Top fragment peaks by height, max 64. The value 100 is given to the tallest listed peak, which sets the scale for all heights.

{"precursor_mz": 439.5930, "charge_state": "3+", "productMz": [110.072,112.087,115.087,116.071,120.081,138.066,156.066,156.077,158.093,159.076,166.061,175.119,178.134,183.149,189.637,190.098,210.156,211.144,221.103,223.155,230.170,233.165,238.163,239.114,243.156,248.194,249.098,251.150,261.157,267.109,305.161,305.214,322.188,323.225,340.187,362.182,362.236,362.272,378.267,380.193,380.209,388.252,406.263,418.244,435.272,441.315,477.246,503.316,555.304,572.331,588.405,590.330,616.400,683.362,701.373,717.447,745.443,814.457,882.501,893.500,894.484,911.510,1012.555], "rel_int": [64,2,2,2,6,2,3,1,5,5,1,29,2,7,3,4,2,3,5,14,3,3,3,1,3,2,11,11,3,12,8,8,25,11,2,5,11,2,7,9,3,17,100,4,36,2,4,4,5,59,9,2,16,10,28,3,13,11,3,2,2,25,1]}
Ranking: {"(+304.21)-TPLEHIFR": "high"}
Modified residues: a TMTpro tag on the N-terminus
Elemental formula: C55[13C]7H98N14[15N]2O15
Error: -0.1 ppm
Intensity explained: 86%
Backbone bonds with an ion: 7 of 7
From protein: Raftlin (RFTN1, Q14699)
Protein's organism: Homo sapiens
Residues whose order the peaks leave open: none
Assignments:
- immonium H, 110.072
- immonium R-NH3, 112.087
- immonium F, 120.081
- y1-NH3, 158.093
- y1, 175.119
- int PL-CO, 183.149
- int PL, 211.144
- int HI-CO, 223.155
- int EH-CO, 239.114
- int EH-H2O, 249.098
- int HI, 251.150
- int EH, 267.109
- y2-NH3, 305.161
- tag ion, 305.214
- y2, 322.188
- int PLE, 340.187
- int LEH-H2O, 362.182
- a1, 378.267
- int LEH, 380.193
- b1, 406.263
- y3-NH3, 418.244
- y3, 435.272
- int PLEH, 477.246
- b2, 503.316
- y4-NH3, 555.304
- y4, 572.331
- a3, 588.405
- int PLEHI, 590.330
- b3, 616.400
- y5-H2O, 683.362
- y5, 701.373
- a4, 717.447
- b4, 745.443
- y6, 814.457
- b5, 882.501
- y7-H2O, 893.500
- y7-NH3, 894.484
- y7, 911.510

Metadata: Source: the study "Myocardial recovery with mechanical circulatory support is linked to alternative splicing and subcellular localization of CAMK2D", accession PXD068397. The sample derives from Homo sapiens. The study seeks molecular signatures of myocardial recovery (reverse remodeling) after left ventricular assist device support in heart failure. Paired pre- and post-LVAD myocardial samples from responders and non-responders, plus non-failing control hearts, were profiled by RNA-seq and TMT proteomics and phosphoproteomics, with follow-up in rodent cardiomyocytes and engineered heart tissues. Cleaved with trypsin. The instrument in this experiment was Q Exactive HF-X. Fragment m/z values are singly charged equivalents where a charge could be assigned, and as recorded otherwise.